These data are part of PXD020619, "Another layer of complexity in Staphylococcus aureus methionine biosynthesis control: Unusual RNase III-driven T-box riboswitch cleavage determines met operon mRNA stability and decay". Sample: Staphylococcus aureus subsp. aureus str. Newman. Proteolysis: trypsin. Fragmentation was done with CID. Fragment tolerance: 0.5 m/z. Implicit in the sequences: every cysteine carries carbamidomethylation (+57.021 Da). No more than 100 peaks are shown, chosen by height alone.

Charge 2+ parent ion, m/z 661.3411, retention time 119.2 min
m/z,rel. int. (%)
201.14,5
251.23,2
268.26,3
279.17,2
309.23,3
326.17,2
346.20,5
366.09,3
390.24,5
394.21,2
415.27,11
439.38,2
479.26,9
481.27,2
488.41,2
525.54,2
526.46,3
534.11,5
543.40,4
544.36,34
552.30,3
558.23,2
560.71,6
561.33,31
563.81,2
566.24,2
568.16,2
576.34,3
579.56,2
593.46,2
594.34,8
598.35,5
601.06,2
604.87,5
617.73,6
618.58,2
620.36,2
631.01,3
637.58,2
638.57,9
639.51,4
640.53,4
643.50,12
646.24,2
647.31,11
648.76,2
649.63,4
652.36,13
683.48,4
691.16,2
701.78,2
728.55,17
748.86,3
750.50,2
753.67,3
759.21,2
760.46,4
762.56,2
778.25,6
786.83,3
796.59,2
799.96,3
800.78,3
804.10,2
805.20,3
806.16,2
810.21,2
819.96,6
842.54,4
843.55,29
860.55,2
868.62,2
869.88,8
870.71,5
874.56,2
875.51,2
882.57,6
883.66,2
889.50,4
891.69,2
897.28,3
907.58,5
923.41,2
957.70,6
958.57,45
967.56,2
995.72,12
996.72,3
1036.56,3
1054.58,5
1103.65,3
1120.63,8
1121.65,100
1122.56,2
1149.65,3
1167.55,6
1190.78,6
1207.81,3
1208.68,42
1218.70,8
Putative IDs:
* ISYDDAIEFLK[Label:13C(6)15N(2)]: 0.99
Modified residues: a heavy SILAC label on K11
Theoretical neutral mass: 1320.6693 Da
Precursor mass error: -1.2 ppm
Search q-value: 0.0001
Protein match: Asparagine--tRNA ligase (asnS, A6QH05)
Organism: Staphylococcus aureus
Measured neutral mass: 1320.668 Da
Residues whose order the peaks leave open: A6-I7
Peak identities:
268.26,y2+
415.27,y3+
544.36,y4+
728.55,y6+
843.55,y7+
958.57,y8+
1121.65,y9+
561.33,y9++
1208.68,y10+
604.87,y10++
201.14,b2+
479.26,b4+
594.34,b5+
907.58,b8+
1054.58,b9+
1167.55,b10+
526.46,y4-H2O+
1103.65,y9-H2O+
346.20,b3-H2O+
576.34,b5-H2O+
647.31,b6-H2O+
760.46,b7-H2O+
889.50,b8-H2O+
1036.56,b9-H2O+
1149.65,b10-H2O+
652.36,parent-H2O++
1122.56,y9+ M+1